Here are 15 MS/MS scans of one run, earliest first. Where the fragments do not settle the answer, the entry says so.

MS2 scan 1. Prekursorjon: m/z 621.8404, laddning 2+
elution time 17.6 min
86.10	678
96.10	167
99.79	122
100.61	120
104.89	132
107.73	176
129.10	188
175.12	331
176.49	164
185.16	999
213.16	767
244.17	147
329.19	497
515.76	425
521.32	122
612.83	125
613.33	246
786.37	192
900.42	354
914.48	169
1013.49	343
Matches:
#1 IVINTGC(cam)RPGR 90%
Chemical formula: C51H91N19O15S | Bonds covered: 3 of 10 | Protein match: FAD/NAD(P)-binding domain-containing protein (ASPBRDRAFT_56657, A0A1L9UDZ1) | Protein positions: 154-164
Peak annotations:
imm. L/I 86.10
y1 175.12
a2 185.16
b2 213.16
y3 329.19
y9++ 515.76
p-H2O++ 612.83
p-NH3++ 613.33
y7-NH3 786.37
y8-NH3 900.42
b8 914.48
y9-NH3 1013.49

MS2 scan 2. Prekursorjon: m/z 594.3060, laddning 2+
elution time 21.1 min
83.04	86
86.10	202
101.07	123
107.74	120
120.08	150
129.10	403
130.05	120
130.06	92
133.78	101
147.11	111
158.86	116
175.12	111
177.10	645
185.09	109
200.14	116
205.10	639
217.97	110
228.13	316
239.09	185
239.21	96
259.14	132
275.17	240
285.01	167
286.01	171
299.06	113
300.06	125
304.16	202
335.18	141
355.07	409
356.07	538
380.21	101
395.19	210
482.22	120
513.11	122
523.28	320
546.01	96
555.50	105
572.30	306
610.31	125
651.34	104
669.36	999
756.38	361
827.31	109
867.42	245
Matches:
#1 GFVQSPPAEKQ 99%
Chemical formula: C53H82N14O17 | Bonds covered: 6 of 10 | Protein match: Cytochrome c oxidase polypeptide V (ASPBRDRAFT_36349, A0A1L9V022) | Protein positions: 187-197
Peak annotations:
imm. Q 101.07
imm. F 120.08
y1-NH3 130.05
a2 177.10
internal SP 185.09
internal VQ-CO 200.14
b2 205.10
internal VQ 228.13
y2 275.17
b3 304.16
y6++ 335.18
internal PPAE 395.19
internal PPAEK 523.28
y5 572.30
y6-H2O 651.34
y6 669.36
y7 756.38
y8-NH3 867.42

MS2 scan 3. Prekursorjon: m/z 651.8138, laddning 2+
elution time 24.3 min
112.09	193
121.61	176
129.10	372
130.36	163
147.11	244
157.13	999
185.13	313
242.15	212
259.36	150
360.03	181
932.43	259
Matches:
#1 ALGEGDNDVGEVK 90%
Chemical formula: C53H87N15O23 | Bonds covered: 4 of 12 | Protein match: Dienelactone hydrolase domain-containing protein (ASPBRDRAFT_154184, A0A1L9UHM3) | Protein positions: 228-240
Peak annotations:
y1-H2O 129.10
y1 147.11
a2 157.13
b2 185.13
b3 242.15
y9 932.43

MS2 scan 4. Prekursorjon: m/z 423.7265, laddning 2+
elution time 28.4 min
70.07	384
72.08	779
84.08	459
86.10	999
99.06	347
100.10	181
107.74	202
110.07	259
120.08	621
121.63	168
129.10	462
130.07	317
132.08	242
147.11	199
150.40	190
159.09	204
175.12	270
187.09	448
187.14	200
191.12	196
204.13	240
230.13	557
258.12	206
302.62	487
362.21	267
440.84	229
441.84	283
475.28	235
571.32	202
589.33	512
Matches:
#1 AWNLGTGK 99%
Chemical formula: C38H59N11O11 | Bonds covered: 5 of 7 | Protein match: UDP-glucose 4-epimerase (ASPBRDRAFT_190464, A0A1L9UZN8) | Protein positions: 279-286
Peak annotations:
imm. K-NH3 84.08
imm. L/I 86.10
y1-H2O 129.10
y1 147.11
imm. W 159.09
y2 204.13
a2 230.13
b2 258.12
y4 362.21
y5 475.28
y6-H2O 571.32
y6 589.33

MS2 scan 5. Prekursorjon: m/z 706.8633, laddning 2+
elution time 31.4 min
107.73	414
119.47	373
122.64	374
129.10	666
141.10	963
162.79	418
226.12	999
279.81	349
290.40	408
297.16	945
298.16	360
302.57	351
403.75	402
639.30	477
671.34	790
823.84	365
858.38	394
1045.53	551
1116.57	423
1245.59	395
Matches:
#1 APGAAGVIHTDFEK 90%
Chemical formula: C63H97N17O20 | Bonds covered: 5 of 13 | Protein match: Obg-like ATPase 1 (ASPBRDRAFT_122179, A0A1L9UQP3) | Protein positions: 329-342
Peak annotations:
y1-H2O 129.10
a2 141.10
b3 226.12
b4 297.16
y5 639.30
y13++ 671.34
y9 1045.53
y10 1116.57

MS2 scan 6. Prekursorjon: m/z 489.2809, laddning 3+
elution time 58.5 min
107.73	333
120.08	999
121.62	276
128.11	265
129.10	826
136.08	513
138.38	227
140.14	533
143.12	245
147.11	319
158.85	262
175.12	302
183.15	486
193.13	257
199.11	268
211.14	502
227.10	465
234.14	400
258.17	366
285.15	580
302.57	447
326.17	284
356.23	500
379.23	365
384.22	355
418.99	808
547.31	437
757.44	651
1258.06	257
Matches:
#1 VANVPEVPLVVDSK 90%
Chemical formula: C66H112N16O21 | Bonds covered: 6 of 13 | Protein match: Large ribosomal subunit protein uL4 (ASPBRDRAFT_45745, A0A1L9UCZ0) | Protein positions: 101-114
Peak annotations:
y1-H2O 129.10
a2 143.12
y1 147.11
y2 234.14
b3 285.15
a4 356.23
y7++ 379.23
b4 384.22
y5 547.31
y7 757.44

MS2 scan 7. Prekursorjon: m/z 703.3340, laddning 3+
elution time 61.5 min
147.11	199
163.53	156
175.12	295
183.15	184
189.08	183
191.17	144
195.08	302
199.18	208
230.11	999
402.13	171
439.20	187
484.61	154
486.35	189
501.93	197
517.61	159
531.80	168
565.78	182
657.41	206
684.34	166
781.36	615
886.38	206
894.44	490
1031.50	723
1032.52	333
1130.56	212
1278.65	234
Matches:
#1 TQVGDNDTFVHIWEYQR 90%
Chemical formula: C94H134N26O30 | Bonds covered: 6 of 16 | Protein match: NIPSNAP domain-containing protein (ASPBRDRAFT_51015, A0A1L9V348) | Protein positions: 217-233
Peak annotations:
y1 175.12
b2 230.11
y8++ 565.78
y5 781.36
y6 894.44
y7 1031.50
y8 1130.56

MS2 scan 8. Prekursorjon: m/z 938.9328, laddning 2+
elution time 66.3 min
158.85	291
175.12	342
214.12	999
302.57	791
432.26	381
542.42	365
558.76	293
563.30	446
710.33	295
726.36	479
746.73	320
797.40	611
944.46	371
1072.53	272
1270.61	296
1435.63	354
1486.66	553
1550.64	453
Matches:
#1 VNLDTDM(ox)QFAYMSGIR 99%
Chemical formula: C80H125N21O27S2 | Bonds covered: 10 of 15 | Protein match: Fructose-bisphosphate aldolase (ASPBRDRAFT_115671, A0A1L9UX01) | Protein positions: 287-302
Peak annotations:
y1 175.12
b2 214.12
y4 432.26
y5 563.30
y6 726.36
y7 797.40
y8 944.46
y9 1072.53
y12 1435.63
y13-CH4SO 1486.66
y13 1550.64

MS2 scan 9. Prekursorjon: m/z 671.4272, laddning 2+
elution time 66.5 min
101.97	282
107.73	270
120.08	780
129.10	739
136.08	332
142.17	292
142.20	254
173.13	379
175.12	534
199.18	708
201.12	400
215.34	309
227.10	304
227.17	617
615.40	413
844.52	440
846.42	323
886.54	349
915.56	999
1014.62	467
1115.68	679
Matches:
#1 LITVATLVDRLK 90%
Chemical formula: C61H112N16O17 | Bonds covered: 4 of 11 | Protein match: 40S ribosomal protein S25 (ASPBRDRAFT_39634, A0A1L9US89) | Protein positions: 27-38
Peak annotations:
y1-H2O 129.10
a2 199.18
b2 227.17
y7 844.52
y8 915.56
y9 1014.62
y10 1115.68

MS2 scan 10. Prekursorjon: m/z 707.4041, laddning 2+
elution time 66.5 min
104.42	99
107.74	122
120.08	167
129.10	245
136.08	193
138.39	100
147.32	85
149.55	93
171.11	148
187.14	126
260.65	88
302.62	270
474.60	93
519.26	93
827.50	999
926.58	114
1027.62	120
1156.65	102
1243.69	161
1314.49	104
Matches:
#1 VASETVPEILSLR 90%
Chemical formula: C62H108N16O21 | Bonds covered: 5 of 12 | Protein match: Serine hydroxymethyltransferase (ASPBRDRAFT_43425, A0A1L9UK25) | Protein positions: 445-457
Peak annotations:
b2 171.11
y7 827.50
y8 926.58
y9 1027.62
y10 1156.65
y11 1243.69

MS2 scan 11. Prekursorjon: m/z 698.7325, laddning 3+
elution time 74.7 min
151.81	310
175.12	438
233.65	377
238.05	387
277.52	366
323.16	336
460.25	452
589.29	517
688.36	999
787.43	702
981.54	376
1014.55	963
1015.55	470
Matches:
#1 VVTKVDPELVGGLVVEIGDR 90%
Chemical formula: C93H160N24O30 | Bonds covered: 6 of 19 | Protein match: ATP synthase subunit 5, mitochondrial (ASPBRDRAFT_62519, A0A1L9UXC3) | Protein positions: 189-208
Peak annotations:
y1 175.12
y4 460.25
y5 589.29
y6 688.36
y7 787.43
y10 1014.55

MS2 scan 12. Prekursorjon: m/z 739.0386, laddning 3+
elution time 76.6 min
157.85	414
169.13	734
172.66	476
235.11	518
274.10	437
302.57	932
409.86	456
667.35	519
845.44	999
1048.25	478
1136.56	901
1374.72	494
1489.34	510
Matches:
#1 AYLDSYGIPVYQGSGINELR 60%
#2 another sequence or form 40%
Peak annotations:
b2 235.11
y8 845.44
y10 1136.56

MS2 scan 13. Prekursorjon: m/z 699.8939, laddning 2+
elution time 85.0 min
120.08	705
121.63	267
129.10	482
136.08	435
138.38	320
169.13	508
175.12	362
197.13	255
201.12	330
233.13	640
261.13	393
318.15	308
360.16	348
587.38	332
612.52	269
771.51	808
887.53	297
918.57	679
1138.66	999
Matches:
#1 M(ox)LGYFSIIGLLR 90%
Chemical formula: C66H107N15O16S | Bonds covered: 5 of 11 | Protein match: Eukaryotic translation initiation factor 3 subunit L (ASPBRDRAFT_65600, A0A1L9UJP0) | Protein positions: 194-205
Peak annotations:
imm. F 120.08
imm. Y 136.08
y1 175.12
b2-CH4SO 197.13
internal SI 201.12
a2 233.13
b2 261.13
b3 318.15
y7 771.51
y8 918.57
y10 1138.66

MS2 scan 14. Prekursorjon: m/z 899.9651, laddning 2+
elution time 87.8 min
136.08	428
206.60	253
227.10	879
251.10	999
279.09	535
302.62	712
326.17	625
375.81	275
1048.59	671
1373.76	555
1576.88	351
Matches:
#1 DYFPEVSGIVFLVDAK 60%
#2 another sequence or form 40%
Peak annotations:
imm. Y 136.08
internal PE 227.10
a2 251.10
b2 279.09
internal PEV 326.17
y10 1048.59
y13 1373.76

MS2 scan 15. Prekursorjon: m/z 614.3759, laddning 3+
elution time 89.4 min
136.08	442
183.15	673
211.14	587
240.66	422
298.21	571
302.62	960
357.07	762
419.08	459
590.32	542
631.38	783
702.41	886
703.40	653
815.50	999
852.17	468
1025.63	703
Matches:
#1 LAIIEYIPLLASQLGVK 90%
Chemical formula: C88H149N19O23 | Bonds covered: 6 of 16 | Protein match: Phosphatase PP2A regulatory subunit A/Splicing factor 3B subunit 1-like HEAT repeat domain-containing protein (ASPBRDRAFT_31397, A0A1L9UFR0) | Protein positions: 430-446
Peak annotations:
imm. Y 136.08
internal IP-CO 183.15
internal IP 211.14
b3 298.21
y6 631.38
y7 702.41
b6 703.40
y8 815.50
y10 1025.63

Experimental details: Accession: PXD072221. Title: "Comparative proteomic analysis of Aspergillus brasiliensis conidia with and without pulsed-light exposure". The origin of the sample is Aspergillus brasiliensis CBS 101740. Shotgun proteomics compared Aspergillus brasiliensis conidia exposed to a high-fluence pulsed-light treatment (xenon lamp) with untreated conidia, to assess molecular alterations such as oxidative damage. Four biological replicates per condition, label-free. Experimental condition: strain: CBS 101740; material: conidia; treatment: pulsed light; dose: 1.24 J/cm2. Protein cleavage by trypsin. For these measurements the instrument was Q Exactive HF.